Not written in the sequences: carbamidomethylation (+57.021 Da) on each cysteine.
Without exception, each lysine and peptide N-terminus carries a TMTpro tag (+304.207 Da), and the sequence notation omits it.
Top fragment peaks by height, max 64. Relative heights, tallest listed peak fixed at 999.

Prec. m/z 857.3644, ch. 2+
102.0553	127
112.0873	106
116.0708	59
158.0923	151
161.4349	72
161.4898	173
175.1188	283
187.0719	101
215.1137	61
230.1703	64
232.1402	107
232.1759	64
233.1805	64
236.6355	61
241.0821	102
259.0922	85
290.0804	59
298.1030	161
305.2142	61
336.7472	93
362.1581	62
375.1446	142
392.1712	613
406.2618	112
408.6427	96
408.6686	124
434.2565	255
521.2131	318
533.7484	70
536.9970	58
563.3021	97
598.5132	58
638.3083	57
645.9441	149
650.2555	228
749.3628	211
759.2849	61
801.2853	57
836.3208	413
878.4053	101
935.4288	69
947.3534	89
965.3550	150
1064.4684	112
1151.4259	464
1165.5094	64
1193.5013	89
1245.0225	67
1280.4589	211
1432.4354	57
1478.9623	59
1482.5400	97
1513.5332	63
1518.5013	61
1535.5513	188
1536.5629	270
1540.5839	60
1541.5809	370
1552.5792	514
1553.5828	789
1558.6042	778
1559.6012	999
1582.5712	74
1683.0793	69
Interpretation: EEGEEGEEECGR (99%)
Theoretical neutral mass: 1712.7120 Da
Precursor mass error: +1.3 ppm
Matched intensity: 42%
Cleavages seen: 10 of 11
Stretches of unproven order: G3-E4
Assigned peaks:
102.0553	127 "imm. E"
112.0873	106 "imm. R-NH3"
116.0708	59 "?"
158.0923	151 "y1-NH3"
161.4349	72 "?"
161.4898	173 "?"
175.1188	283 "y1"
187.0719	101 "?"
215.1137	61 "y2-NH3"
230.1703	64 "?"
232.1402	107 "y2"
232.1759	64 "?"
233.1805	64 "?"
236.6355	61 "?"
241.0821	102 "?"
259.0922	85 "?"
290.0804	59 "?"
298.1030	161 "?"
305.2142	61 "whole tag"
336.7472	93 "?"
362.1581	62 "?"
375.1446	142 "y3-NH3"
392.1712	613 "y3"
406.2618	112 "a1"
408.6427	96 "?"
408.6686	124 "?"
434.2565	255 "b1"
521.2131	318 "y4"
533.7484	70 "?"
536.9970	58 "?"
563.3021	97 "b2"
598.5132	58 "?"
638.3083	57 "?"
645.9441	149 "?"
650.2555	228 "y5"
749.3628	211 "b4"
759.2849	61 "?"
801.2853	57 "?"
836.3208	413 "y7"
878.4053	101 "b5"
935.4288	69 "b6"
947.3534	89 "y8-H2O"
965.3550	150 "y8"
1064.4684	112 "b7"
1151.4259	464 "y10"
1165.5094	64 "a8"
1193.5013	89 "b8"
1245.0225	67 "?"
1280.4589	211 "y11"
1432.4354	57 "?"
1478.9623	59 "?"
1482.5400	97 "?"
1513.5332	63 "?"
1518.5013	61 "?"
1535.5513	188 "?"
1536.5629	270 "?"
1540.5839	60 "?"
1541.5809	370 "?"
1552.5792	514 "?"
1553.5828	789 "?"
1558.6042	778 "?"
1559.6012	999 "?"
1582.5712	74 "?"
1683.0793	69 "?"

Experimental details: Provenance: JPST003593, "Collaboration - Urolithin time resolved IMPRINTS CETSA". The sample was obtained from Homo sapiens. Recorded for this sample: strain: HEK293; material: cells; fraction: 2. Protease for the digest: trypsin. Instrument: Q Exactive, HCD.